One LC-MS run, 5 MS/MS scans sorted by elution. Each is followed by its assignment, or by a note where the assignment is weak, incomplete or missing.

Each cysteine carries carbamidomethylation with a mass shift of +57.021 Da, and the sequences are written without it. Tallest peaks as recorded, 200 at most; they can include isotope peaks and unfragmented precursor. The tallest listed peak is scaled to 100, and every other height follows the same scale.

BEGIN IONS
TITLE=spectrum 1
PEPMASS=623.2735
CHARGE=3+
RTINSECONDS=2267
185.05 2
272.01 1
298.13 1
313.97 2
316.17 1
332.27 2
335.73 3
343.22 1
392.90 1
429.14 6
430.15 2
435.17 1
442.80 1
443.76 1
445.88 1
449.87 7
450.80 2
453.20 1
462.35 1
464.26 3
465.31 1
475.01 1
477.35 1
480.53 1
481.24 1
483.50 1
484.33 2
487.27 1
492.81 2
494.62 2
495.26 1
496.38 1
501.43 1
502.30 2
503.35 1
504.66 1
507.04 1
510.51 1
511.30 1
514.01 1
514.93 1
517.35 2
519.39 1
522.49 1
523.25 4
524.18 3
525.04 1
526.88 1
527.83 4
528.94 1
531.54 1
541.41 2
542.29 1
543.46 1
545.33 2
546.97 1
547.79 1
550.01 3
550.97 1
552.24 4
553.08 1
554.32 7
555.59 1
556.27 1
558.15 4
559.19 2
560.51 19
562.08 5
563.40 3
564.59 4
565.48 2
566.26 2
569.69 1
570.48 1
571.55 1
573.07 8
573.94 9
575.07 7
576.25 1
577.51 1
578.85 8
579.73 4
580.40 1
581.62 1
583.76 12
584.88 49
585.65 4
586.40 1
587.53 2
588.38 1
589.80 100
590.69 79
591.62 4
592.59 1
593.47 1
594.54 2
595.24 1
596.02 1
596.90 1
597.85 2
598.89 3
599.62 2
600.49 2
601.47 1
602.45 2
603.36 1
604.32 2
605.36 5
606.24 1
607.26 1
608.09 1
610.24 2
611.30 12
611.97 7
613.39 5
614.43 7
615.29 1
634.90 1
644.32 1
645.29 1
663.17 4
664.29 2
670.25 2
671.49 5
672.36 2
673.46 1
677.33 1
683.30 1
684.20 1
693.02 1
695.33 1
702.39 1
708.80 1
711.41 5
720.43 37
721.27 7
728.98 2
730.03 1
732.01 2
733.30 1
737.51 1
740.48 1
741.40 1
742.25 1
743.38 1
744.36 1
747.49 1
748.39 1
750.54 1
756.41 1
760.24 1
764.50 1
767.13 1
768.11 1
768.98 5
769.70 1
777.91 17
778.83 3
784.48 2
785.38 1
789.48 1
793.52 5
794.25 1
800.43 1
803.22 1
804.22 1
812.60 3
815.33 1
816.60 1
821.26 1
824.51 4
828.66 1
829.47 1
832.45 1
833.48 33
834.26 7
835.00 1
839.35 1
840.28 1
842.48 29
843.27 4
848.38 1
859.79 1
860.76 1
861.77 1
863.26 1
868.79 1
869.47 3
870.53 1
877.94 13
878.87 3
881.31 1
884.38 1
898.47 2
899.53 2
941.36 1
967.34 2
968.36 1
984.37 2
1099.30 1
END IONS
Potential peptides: {"IAEDPSRDGPS[Phospho]PTSGSSK": "highly likely"}
Chemical formula: C72H119N22O34P | Error: -0.5 ppm
Peak annotations: {"720.43": "y14++", "833.48": "y16-H2O++", "842.48": "y16++", "777.91": "y15++", "877.94": "y17++", "554.32": "b11-H3PO4++", "429.14": "b4", "793.52": "y16-H3PO4++", "613.39": "b6", "812.60": "b17-H3PO4++", "464.26": "y9++", "492.81": "y10++", "430.15": "b4 isotope"}

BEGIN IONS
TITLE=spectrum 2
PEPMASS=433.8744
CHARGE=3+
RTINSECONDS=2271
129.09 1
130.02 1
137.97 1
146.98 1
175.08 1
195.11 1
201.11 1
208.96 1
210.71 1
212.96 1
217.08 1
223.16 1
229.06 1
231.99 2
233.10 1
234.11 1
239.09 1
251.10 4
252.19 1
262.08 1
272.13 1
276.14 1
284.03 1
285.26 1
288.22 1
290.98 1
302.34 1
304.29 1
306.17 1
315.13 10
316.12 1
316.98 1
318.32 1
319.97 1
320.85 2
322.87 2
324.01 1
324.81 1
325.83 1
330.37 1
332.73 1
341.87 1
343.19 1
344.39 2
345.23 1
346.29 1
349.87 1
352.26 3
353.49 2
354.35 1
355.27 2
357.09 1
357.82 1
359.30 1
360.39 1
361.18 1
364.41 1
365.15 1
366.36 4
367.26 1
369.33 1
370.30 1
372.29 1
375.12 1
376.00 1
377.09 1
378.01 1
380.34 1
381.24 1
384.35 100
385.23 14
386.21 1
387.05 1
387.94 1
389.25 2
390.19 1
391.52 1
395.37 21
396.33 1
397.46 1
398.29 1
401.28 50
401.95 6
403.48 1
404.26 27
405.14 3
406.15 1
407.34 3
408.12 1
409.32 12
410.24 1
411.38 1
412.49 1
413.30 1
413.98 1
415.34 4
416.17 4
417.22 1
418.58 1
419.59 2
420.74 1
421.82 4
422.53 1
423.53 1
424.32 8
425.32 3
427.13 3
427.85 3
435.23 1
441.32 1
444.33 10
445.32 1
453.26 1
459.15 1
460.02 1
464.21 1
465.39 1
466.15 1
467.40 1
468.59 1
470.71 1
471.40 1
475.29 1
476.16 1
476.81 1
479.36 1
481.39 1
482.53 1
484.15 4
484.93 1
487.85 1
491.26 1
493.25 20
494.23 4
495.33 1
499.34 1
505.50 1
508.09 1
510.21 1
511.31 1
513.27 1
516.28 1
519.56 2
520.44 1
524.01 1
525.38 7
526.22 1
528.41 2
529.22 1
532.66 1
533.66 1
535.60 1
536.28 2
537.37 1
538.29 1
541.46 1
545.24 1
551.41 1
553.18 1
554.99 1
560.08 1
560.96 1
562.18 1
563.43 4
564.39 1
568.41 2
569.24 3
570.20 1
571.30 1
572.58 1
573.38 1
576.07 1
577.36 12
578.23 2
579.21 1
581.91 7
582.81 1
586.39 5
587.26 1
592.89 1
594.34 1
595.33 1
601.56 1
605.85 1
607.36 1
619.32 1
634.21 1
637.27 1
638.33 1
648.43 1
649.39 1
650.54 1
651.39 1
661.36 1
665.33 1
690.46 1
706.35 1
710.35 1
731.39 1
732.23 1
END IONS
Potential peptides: {"HLLETHSS[Phospho]PAK": "more likely than not", "HLLETHS[Phospho]SPAK": "less likely"}
Peak annotations, taking the likeliest candidate: {"384.35": "y4-H3PO4", "401.28": "prec-H3PO4+++", "404.26": "y7++", "395.37": "y7-H2O++", "493.25": "b4 or b8++", "385.23": "y4-H3PO4 isotope", "577.36": "b10++", "315.13": "y3", "444.33": "b8-H3PO4++", "525.38": "y9++", "581.91": "y10++", "366.36": "b6++", "251.10": "b2", "569.24": "y5", "355.27": "y7-H3PO4++", "419.59": "y8-H3PO4++", "570.20": "y5 isotope"}

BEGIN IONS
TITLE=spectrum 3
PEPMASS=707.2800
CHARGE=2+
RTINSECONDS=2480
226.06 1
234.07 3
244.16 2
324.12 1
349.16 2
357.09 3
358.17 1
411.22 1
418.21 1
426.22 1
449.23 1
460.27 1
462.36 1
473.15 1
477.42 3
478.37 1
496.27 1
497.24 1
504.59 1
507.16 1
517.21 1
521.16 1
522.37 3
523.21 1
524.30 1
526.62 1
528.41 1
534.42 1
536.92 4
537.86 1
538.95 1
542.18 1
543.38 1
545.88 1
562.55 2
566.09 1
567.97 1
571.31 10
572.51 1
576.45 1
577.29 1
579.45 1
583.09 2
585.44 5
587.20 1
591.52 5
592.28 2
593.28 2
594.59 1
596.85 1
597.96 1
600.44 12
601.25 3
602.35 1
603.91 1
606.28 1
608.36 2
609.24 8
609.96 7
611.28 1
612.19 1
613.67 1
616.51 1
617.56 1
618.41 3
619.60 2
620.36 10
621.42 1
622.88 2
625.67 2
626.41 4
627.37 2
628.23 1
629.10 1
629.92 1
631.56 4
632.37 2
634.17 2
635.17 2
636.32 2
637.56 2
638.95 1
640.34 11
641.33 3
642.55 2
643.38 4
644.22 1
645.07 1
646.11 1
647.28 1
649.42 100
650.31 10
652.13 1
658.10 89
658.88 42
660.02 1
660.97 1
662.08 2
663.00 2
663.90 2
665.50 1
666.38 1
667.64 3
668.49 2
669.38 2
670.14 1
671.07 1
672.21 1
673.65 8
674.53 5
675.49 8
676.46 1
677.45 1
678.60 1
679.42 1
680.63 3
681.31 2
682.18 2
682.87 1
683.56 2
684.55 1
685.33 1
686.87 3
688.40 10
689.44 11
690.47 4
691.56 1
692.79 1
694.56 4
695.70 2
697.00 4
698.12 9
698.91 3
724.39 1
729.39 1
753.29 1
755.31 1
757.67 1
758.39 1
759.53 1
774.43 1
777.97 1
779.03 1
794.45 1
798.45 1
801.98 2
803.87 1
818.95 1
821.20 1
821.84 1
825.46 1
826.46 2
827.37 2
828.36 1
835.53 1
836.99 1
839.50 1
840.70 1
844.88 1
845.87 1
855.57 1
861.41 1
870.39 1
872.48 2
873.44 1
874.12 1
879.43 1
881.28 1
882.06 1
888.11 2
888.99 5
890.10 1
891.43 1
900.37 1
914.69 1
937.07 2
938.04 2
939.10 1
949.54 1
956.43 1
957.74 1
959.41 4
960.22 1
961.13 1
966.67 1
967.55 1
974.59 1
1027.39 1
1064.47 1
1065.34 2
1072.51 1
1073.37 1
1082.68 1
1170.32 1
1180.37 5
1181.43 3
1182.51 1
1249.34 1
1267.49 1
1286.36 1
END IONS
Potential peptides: {"SSS[Phospho]ISS[Phospho]IDKDSK": "more likely than not", "SSS[Phospho]IS[Phospho]SIDKDSK": "less likely"}
Peak annotations, taking the likeliest candidate: {"658.10": "prec-H3PO4++", "620.36": "y10++", "571.31": "y10-H3PO4++", "688.40": "y6-NH3", "698.12": "prec-H2O++", "1180.37": "b10", "585.44": "b11-H3PO4++", "536.92": "y9++", "959.41": "y8", "477.42": "y4", "357.09": "b4-H3PO4", "234.07": "y2", "1181.43": "b10 isotope", "349.16": "y3", "663.90": "y11++", "960.22": "y8 isotope", "478.37": "y4 isotope", "358.17": "b4-H3PO4 isotope"}

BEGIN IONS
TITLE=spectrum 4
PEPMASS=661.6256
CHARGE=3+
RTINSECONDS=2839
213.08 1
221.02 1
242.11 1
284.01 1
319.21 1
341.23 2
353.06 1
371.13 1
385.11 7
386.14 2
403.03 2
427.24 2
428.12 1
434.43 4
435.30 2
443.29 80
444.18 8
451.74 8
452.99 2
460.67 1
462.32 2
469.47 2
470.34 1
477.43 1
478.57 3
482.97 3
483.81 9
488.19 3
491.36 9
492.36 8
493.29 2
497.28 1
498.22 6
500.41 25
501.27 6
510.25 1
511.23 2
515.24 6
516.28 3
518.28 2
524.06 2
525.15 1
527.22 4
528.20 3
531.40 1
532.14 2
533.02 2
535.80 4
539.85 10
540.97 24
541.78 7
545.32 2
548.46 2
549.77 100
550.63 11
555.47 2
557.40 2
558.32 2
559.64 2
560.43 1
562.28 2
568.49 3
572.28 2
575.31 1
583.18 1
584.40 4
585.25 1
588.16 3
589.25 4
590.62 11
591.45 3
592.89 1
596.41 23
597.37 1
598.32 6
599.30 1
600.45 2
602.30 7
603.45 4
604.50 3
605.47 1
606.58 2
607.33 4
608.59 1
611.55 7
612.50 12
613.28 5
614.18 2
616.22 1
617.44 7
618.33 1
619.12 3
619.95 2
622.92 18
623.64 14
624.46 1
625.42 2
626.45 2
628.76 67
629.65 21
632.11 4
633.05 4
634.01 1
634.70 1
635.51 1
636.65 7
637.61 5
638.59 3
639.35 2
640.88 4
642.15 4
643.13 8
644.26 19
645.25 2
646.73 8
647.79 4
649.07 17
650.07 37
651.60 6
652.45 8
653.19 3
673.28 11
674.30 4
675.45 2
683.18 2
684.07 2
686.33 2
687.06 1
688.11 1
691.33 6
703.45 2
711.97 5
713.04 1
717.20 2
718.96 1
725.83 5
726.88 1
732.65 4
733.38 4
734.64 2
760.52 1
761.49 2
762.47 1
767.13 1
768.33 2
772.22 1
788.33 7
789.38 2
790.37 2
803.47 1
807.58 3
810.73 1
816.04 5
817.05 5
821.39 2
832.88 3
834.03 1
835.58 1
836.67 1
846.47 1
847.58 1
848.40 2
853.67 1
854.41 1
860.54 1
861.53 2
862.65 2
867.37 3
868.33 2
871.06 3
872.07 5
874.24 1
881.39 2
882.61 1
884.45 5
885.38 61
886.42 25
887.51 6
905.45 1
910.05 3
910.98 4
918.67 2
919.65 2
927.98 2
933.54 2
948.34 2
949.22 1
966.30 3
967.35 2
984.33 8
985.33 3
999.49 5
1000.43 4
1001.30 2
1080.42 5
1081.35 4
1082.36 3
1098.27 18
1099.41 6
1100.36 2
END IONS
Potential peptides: {"KSHS[Phospho]S[Phospho]PSLNPDASPVTAK": "about even", "KS[Phospho]HSS[Phospho]PSLNPDASPVTAK": "less likely", "KSHSS[Phospho]PS[Phospho]LNPDASPVTAK": "less likely", "KS[Phospho]HS[Phospho]SPSLNPDASPVTAK": "less likely"}
Peak annotations, taking the likeliest candidate: {"549.77": "b9++", "443.29": "y9++", "628.76": "prec-H3PO4+++", "885.38": "y9", "886.42": "y9 isotope", "500.41": "y10++", "540.97": "b9-H2O++ or b9-NH3++", "1098.27": "b9", "649.07": "y13++", "673.28": "y7", "491.36": "y10-H2O++", "984.33": "b8", "788.33": "y8", "602.30": "y6", "1099.41": "b9 isotope", "515.24": "y5", "999.49": "y10", "674.30": "y7 isotope", "642.15": "b12-H3PO4++", "985.33": "b8 isotope", "789.38": "y8 isotope"}

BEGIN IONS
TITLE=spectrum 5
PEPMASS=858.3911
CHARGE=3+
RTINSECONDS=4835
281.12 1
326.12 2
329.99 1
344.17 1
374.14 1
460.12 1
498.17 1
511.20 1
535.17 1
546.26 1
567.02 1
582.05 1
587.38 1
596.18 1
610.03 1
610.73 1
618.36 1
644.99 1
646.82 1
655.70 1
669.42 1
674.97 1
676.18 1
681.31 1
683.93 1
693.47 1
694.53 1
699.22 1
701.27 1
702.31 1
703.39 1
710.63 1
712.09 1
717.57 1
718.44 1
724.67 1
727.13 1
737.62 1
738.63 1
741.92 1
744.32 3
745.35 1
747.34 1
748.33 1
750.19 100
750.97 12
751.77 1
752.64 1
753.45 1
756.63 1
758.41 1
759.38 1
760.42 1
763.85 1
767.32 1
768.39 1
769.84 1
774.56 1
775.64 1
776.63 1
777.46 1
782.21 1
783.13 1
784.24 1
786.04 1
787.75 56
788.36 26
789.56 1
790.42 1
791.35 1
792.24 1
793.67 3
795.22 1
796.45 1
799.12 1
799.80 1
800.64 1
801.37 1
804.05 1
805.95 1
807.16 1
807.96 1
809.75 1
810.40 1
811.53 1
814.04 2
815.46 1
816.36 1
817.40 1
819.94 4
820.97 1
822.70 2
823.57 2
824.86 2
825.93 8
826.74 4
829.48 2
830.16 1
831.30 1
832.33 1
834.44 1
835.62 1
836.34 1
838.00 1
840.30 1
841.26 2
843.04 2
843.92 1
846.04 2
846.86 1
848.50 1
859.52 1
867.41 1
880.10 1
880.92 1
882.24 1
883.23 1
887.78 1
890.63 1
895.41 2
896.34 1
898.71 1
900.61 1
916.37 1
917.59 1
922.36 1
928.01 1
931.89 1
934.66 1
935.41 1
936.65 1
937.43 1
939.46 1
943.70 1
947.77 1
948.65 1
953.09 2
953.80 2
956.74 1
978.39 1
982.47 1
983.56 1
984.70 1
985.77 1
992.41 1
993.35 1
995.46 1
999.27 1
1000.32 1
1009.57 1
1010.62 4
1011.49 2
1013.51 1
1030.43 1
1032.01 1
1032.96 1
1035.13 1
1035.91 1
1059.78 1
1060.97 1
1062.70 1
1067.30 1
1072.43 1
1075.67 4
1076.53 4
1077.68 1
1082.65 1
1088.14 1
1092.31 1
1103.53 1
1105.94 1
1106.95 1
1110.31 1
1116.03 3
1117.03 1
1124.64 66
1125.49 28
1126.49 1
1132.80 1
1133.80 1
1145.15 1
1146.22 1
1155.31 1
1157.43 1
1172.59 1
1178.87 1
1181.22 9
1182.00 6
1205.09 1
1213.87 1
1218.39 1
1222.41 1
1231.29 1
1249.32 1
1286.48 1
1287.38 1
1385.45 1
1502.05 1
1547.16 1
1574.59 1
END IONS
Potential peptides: {"LVLPMDDSEPALNSLDDTRHS[Phospho]PA": "about even", "LVLPMDDSEPALNS[Phospho]LDDTRHSPA": "about even", "LVLPMDDS[Phospho]EPALNSLDDTRHSPA": "less likely"}
Peak annotations, taking the likeliest candidate: {"750.19": "y20+++", "1124.64": "y20++", "787.75": "y14++ or y21+++", "1181.22": "y21++", "825.93": "prec-H3PO4+++", "1075.67": "y20-H3PO4++", "1010.62": "y18++", "895.41": "y16++", "953.09": "y17++"}

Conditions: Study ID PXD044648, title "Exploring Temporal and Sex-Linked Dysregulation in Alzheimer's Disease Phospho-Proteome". Material from Mus musculus was analysed. Experimental condition: material: hippocampus; time: 9 months of age; extract: TiO2-enriched phosphopeptides. Proteolytic enzyme: trypsin. Spectra from LTQ Orbitrap Elite, fragmentation method CID. Fragments were measured at unit resolution, so match them within 0.5 m/z.